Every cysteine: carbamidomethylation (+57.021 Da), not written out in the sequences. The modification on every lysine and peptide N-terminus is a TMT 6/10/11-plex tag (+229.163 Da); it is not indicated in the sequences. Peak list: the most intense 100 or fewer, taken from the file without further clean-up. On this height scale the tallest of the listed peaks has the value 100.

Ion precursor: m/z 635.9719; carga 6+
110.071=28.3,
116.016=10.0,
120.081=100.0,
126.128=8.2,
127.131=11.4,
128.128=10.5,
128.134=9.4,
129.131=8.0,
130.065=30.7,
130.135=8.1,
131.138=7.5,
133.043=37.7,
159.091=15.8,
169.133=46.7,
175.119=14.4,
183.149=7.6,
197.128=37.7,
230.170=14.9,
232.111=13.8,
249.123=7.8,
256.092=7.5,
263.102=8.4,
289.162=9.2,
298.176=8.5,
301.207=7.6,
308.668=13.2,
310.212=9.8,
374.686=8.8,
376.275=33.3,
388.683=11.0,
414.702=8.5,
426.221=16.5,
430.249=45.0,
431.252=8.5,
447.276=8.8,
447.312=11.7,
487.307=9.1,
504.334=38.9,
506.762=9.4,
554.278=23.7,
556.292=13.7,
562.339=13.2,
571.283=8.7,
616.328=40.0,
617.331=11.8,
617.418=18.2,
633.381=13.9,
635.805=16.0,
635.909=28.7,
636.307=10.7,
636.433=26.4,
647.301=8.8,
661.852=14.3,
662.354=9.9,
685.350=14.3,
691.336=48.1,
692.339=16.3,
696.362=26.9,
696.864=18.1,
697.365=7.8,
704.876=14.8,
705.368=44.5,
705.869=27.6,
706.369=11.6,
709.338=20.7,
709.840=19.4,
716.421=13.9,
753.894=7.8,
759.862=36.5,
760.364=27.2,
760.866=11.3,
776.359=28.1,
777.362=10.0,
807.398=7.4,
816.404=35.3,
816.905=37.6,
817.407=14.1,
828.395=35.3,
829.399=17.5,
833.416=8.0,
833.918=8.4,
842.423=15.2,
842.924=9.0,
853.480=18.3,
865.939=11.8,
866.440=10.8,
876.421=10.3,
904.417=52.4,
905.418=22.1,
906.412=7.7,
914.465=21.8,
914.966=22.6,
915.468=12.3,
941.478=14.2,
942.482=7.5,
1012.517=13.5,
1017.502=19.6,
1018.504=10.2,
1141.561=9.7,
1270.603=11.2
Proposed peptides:
#1 AEWCQIFDGTDACVTPVLTFEEALHHQHNR, secure
Calculated monoisotopic mass: 3809.7882 Da; Error: -0.1 ppm; Bond coverage: 21 of 29; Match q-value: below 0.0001; Protein: Alpha-methylacyl-CoA racemase (Amacr, O09174); Protein's organism: Mus musculus; Residues the ladder does not order: F7-T15
Interpreted peaks: 175.119 y1, 289.162 y2, 426.221 y3, 554.278 y4, 691.336 y5, 828.395 y6, 414.702 y6++, 941.478 y7, 1012.517 y8, 506.762 y8++, 1141.561 y9, 571.283 y9++, 1270.603 y10, 709.338 y11++, 759.862 y12++, 816.404 y13++, 865.939 y14++, 914.465 y15++, 301.207 b1, 430.249 b2, 616.328 b3, 776.359 b4, 904.417 b5, 1017.502 b6, 807.398 y13-H2O++, 876.421 a5, 169.133 internal PV-CO, 197.128 internal PV, 249.123 internal TF, 263.102 internal FD, 298.176 internal VTP, 310.212 internal PVL, 110.071 imm. H, 120.081 imm. F, 133.043 imm. C(cam), 159.091 imm. W, 230.170 tag ion, 126.128 reporter, 127.131 reporter, 128.128 reporter, 128.134 reporter, 129.131 reporter, 130.135 reporter, 131.138 reporter, 431.252 b2 M+1, 617.331 b3 M+1, 692.339 y5 M+1, 709.840 y11++ M+1, 760.364 y12++ M+1, 760.866 y12++ M+2, 777.362 b4 M+1, 816.905 y13++ M+1, 817.407 y13++ M+2, 829.399 y6 M+1, 866.440 y14++ M+1, 905.418 b5 M+1, 914.966 y15++ M+1, 915.468 y15++ M+2, 942.482 y7 M+1, 1018.504 b6 M+1

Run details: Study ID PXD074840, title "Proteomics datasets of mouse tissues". Organism: Mus musculus. The sample: strain: C57BL/6N; sex: male and female mixed in TMT set. For digestion, trypsin was used. How were the spectra acquired? On Orbitrap Exploris 240, using HCD.